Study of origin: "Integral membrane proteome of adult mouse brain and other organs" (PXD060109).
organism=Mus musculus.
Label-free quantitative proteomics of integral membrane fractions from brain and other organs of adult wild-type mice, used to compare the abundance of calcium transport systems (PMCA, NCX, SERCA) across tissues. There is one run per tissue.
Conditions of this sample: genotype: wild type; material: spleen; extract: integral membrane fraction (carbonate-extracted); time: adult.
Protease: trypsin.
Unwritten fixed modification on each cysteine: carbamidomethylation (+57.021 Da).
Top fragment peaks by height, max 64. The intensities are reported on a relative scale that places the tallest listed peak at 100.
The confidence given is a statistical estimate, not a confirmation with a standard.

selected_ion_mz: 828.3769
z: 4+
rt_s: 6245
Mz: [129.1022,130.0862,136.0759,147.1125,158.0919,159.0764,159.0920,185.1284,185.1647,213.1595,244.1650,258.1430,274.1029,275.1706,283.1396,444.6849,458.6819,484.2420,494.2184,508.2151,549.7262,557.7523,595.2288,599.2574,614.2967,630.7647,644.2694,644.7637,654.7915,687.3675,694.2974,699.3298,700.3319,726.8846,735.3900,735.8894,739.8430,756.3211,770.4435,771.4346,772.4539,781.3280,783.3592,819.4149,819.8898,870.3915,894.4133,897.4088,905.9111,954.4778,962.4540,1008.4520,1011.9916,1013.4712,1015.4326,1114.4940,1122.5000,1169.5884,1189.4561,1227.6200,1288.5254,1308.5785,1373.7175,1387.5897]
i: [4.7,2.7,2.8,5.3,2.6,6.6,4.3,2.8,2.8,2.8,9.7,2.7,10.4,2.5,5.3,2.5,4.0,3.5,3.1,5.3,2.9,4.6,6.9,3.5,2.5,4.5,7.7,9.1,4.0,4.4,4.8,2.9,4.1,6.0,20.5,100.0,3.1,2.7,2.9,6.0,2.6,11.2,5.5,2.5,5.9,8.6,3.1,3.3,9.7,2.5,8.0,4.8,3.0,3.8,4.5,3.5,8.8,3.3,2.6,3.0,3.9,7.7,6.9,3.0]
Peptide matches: {"TGDPSGERNDCVVLASSSGLWNNIHCSSYK": "99%"}
Monoisotopic mass: 3309.4779 Da
Error: +0.2 ppm
Share of listed intensity explained: 39%
Backbone bonds with an ion: 17 of 29
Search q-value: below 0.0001
Protein match: Macrophage mannose receptor 1 (Mrc1, Q61830)
Residues: 1321-1350
Observed mass: 3309.478 Da
Peak annotations: 147.1125 -> y1, 484.2420 -> y4, 644.2694 -> y5, 781.3280 -> y6, 894.4133 -> y7, 1008.4520 -> y8, 1122.5000 -> y9, 1308.5785 -> y10, 654.7915 -> y10 2+, 739.8430 -> y12 2+, 783.3592 -> y13 2+, 870.3915 -> y15 2+, 905.9111 -> y16 2+, 962.4540 -> y17 2+, 1011.9916 -> y18 2+, 159.0764 -> b2, 274.1029 -> b3, 1189.4561 -> b11, 595.2288 -> b11 2+, 1288.5254 -> b12, 644.7637 -> b12 2+, 1387.5897 -> b13, 694.2974 -> b13 2+, 129.1022 -> y1-H2O, 130.0862 -> y1-NH3, 258.1430 -> int. SGL, 136.0759 -> imm Y, 159.0920 -> imm W